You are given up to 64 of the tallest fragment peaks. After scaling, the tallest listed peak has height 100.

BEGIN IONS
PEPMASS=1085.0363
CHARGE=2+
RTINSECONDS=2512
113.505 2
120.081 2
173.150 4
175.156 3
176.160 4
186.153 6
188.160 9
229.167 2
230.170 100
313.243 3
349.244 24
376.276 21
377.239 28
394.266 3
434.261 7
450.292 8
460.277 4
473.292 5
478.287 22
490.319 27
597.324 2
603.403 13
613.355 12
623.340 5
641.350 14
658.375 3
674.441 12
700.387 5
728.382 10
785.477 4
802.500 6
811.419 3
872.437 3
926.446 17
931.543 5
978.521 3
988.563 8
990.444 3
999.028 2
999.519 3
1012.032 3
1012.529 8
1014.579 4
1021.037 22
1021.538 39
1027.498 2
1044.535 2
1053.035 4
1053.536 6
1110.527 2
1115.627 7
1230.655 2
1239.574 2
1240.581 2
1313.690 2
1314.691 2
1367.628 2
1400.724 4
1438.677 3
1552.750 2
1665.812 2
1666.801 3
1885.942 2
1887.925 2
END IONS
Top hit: (+229.16)-FTYSM(+15.99)DTM(+15.99)EQALNK(+229.16)
Confidence in the match: 99%
Calculated mass: 2168.0535 Da; Precursor mass error: +2.1 ppm; Backbone bonds with an ion: 11 of 13; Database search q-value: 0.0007; Protein match: Nebulin (Neb, A0A571BF58); Taxon: Mus musculus; Measured neutral mass: 2168.058 Da
Peak identities:
- y1, 376.276
- y2, 490.319
- y3, 603.403
- y4, 674.441
- y5, 802.500
- y6, 931.543
- b1, 377.239
- b2, 478.287
- b3, 641.350
- b4, 728.382
- b6, 990.444
- y2-NH3, 473.292
- y5-NH3, 785.477
- y7-CH4SO, 1014.579
- y8-CH4SO, 1115.627
- y9-CH4SO, 1230.655
- b2-H2O, 460.277
- b3-H2O, 623.340
- b5-CH4SO, 811.419
- b6-CH4SO, 926.446
- b7-CH4SO, 1027.498
- a1, 349.244
- a2, 450.292
- a3, 613.355
- a4, 700.387
- parent-CH4SO^2, 1053.035
- imm(F), 120.081
- intact tag, 230.170
- parent-CH4SO^2 M+1, 1053.536

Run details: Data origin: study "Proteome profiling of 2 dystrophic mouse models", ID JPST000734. Species: Mus musculus. Recorded for this sample: strain: C57BL/6 background; material: tibialis anterior muscle; health: mixed: healthy and Duchenne muscular dystrophy models; multiplexed genotypes: wild type, mdx, mdx52 (3 mice each); fraction: IEF fraction 39. Peptides were produced with trypsin as the protease. MS2 spectra: HCD, acquired on Q Exactive.